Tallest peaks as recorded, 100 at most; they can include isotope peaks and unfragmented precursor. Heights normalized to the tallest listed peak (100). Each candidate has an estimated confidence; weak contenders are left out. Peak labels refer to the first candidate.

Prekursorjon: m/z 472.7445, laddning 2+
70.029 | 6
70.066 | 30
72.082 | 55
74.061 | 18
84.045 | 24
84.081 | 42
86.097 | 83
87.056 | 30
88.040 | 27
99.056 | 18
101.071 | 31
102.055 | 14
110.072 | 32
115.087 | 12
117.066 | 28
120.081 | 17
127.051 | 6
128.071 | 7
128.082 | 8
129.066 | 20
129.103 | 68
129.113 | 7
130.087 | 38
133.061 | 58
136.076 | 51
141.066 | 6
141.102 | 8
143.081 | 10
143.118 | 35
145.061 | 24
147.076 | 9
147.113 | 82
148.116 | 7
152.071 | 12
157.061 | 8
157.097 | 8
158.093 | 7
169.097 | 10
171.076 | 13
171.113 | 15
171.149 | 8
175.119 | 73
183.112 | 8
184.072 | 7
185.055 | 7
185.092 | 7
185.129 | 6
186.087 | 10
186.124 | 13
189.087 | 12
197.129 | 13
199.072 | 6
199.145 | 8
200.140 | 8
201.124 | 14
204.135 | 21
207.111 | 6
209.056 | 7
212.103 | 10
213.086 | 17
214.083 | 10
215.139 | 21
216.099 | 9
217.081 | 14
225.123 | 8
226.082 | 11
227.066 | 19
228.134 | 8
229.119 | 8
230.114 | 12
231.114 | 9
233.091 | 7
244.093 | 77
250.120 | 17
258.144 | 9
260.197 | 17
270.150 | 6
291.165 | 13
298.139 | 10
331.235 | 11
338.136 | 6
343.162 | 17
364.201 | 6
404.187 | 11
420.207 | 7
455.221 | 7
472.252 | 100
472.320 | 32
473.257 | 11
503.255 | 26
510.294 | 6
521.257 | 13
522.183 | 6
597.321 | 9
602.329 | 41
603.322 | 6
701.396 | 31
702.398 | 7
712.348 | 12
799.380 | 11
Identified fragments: y1 at 175.119; y3 at 404.187; y4 at 503.255; y5 at 602.329; y6 at 701.396; b2 at 244.093; b3 at 343.162; y1-NH3 at 158.093; b2-H2O at 226.082; b2-NH3 at 227.066; a1 at 88.040; a2 at 216.099; imm. V at 72.082; imm. Q-NH3 at 84.045; imm. N at 87.056; imm. Q at 101.071; imm. R at 129.113; y6 isotope at 702.398
Proposed peptides:
1. DQVVVNDR, probability 98%
Molecular formula: C38H65N13O15
Precursor mass error: +2.3 ppm
Explained intensity: 26%
Organism: Caenorhabditis elegans

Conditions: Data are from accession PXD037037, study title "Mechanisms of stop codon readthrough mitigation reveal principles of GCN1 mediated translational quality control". The study covers Caenorhabditis elegans and Homo sapiens. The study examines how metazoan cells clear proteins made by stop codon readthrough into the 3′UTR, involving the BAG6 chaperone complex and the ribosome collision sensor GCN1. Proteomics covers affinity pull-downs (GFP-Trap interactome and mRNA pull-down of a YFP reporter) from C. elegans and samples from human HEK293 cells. Protease used: trypsin. Tandem mass spectra were obtained on Q Exactive HF by means of HCD fragmentation.